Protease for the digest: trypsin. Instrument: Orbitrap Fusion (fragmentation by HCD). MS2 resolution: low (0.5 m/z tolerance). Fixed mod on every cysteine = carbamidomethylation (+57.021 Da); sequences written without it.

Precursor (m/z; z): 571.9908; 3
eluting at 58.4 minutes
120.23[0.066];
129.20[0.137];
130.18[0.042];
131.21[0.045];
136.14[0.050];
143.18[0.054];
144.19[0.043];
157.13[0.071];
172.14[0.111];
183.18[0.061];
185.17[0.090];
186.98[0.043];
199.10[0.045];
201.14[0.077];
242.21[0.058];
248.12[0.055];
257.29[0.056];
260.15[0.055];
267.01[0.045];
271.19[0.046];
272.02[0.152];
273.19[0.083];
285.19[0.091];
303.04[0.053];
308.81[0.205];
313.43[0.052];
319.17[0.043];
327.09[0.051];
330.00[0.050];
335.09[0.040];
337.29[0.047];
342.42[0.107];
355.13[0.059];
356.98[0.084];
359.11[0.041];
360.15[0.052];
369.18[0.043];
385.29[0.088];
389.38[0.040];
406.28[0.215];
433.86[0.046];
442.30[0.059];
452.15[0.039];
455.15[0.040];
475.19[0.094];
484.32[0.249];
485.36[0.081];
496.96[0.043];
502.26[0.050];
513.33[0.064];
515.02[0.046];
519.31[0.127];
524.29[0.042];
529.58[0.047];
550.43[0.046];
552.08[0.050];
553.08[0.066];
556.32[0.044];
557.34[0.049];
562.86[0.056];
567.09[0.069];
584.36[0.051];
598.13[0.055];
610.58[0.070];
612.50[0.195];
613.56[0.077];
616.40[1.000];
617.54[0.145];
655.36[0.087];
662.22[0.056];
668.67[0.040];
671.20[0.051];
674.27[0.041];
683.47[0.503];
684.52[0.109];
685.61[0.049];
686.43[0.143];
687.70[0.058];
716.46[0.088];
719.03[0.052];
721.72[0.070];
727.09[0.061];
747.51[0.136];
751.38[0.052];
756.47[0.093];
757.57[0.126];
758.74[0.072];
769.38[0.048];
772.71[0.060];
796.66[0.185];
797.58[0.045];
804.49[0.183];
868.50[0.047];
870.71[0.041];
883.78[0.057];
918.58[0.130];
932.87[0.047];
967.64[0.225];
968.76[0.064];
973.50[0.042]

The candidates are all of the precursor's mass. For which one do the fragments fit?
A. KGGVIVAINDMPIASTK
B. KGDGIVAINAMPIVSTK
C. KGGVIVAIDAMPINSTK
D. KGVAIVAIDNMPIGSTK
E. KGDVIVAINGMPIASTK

KGDVIVAINGMPIASTK, choice E. How many b and y ions match? 16 for A, 6 for B, 7 for C, 7 for D and 21 for E.

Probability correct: 99%
Annotation: 129.20 -> y1-H2O+; 308.81 -> y6++; 342.42 -> b7++; 406.28 -> y4+; 484.32 -> b10++; 513.33 -> b5+; 519.31 -> y5+; 612.50 -> b6+; 613.56 -> b6+ 13C; 616.40 -> y6+; 617.54 -> y6+ 13C; 683.47 -> b7+; 684.52 -> b7+ 13C; 747.51 -> y7+; 796.66 -> b8+; 797.58 -> b8+ 13C; 804.49 -> y8+; 918.58 -> y9+; 967.64 -> b10+; 968.76 -> b10+ 13C